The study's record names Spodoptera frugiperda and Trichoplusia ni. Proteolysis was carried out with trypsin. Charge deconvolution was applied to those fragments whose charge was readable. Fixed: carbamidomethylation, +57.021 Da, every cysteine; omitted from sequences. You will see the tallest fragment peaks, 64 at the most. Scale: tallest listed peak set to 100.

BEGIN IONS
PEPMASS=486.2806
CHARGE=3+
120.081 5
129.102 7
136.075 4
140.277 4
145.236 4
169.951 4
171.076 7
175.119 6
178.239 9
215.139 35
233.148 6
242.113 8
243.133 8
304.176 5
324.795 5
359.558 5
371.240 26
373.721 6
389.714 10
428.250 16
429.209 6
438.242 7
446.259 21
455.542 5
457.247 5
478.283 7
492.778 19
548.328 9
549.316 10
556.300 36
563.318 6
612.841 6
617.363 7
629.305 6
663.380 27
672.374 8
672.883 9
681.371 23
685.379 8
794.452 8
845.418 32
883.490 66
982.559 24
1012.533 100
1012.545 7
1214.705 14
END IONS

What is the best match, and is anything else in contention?
1. LEGRPQLPPHVLT [confident]

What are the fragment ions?
215.139 [a2] | 233.148 [y2] | 243.133 [b2] | 438.242 [b4-H2O] | 446.259 [b8^2] | 492.778 [y9-NH3^2] | 548.328 [y5-H2O] | 563.318 [b10^2] | 612.841 [b11^2] | 663.380 [y6] | 672.374 [y12^2] | 681.371 [b6] | 794.452 [b7] | 1214.705 [y11]

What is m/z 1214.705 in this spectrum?
At m/z 1214.705: y11, corresponding to the last 11 residues (GRPQLPPHVLT), charge 1+.

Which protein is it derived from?
Regulator of gene activity isoform X1 (LOC118278289, A0A9R0DHE3, Spodoptera frugiperda), residues 408 to 420; the same sequence is also encoded elsewhere (other genes: 2).

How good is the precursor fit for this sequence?
The mass error is +0.1 ppm, as the calculated m/z is 486.2805.

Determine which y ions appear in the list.
y2, y6, y11 and y12.